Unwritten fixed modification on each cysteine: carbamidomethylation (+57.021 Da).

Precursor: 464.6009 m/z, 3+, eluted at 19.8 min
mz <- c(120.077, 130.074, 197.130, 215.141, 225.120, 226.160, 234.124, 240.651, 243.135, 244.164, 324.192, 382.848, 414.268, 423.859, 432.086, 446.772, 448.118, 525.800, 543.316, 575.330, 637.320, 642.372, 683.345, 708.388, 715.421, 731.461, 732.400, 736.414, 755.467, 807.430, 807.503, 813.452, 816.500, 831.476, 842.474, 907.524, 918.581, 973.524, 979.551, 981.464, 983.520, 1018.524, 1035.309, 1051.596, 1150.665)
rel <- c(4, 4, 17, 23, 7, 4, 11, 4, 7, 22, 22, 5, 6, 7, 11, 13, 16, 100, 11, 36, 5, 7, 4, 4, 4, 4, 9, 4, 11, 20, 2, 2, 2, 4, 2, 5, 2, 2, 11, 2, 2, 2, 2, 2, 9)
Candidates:
  ELVASHLVEAVPK: 99%
Molecular formula: C63H106N16O19 | Precursor error: -0.8 ppm | Bonds covered: 9 of 12 | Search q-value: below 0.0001
Assignments: 215.14 a2, 225.12 b2-18, 243.14 b2, 244.16 y2, 324.19 b3-18, 414.27 y4, 446.77 y8^2, 525.80 y10^2, 543.32 y5, 575.33 y11^2, 637.32 b6, 642.37 y6, 732.40 b7-18, 755.47 y7, 831.48 b8-18, 979.55 y9

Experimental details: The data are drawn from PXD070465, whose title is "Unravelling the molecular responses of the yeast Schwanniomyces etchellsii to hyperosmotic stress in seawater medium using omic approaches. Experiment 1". Sample conditions: organism: Schwanniomyces etchellsii; strain: CECT 11406; material: yeast cells. Cleavage enzyme: trypsin. Note that the instrument was TripleTOF 6600+.